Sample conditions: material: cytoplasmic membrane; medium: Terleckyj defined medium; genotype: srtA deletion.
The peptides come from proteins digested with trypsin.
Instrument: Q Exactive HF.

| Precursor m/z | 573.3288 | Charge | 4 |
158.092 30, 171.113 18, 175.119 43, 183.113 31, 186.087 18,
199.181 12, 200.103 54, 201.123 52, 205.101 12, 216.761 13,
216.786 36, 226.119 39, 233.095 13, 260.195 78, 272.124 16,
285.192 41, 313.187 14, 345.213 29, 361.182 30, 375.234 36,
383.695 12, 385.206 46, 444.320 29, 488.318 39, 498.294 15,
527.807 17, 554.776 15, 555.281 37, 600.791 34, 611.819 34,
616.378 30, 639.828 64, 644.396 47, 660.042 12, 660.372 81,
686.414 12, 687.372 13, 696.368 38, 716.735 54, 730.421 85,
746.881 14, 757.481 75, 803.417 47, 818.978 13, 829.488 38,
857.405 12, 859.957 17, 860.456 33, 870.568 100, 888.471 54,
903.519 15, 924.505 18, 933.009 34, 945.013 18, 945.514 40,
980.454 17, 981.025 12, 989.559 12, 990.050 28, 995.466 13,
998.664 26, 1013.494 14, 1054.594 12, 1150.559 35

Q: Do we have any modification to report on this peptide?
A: No, there is none to report.

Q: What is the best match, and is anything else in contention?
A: AAGIINDNRETHKLIAEALLK
Estimated probability: 99%
Other possibilities: n/a

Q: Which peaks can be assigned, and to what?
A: 260.195 y2, 444.320 y4, 644.396 y6, 757.481 y7, 870.568 y8, 998.664 y9, 933.009 y16^2+, 989.559 y17^2+, 660.042 y17^3+, 716.735 y19^3+, 200.103 b3, 313.187 b4, 924.505 y16-NH3^2+, 285.192 a4, 272.124 AEA internal, 385.206 IAEA internal

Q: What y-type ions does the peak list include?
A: y2, y4, y6, y7, y8, y9, y16, y17 and y19.

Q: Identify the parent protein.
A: ATP-dependent zinc metalloprotease FtsH (ftsH, A0AAX1K1F0), residues 590 to 610.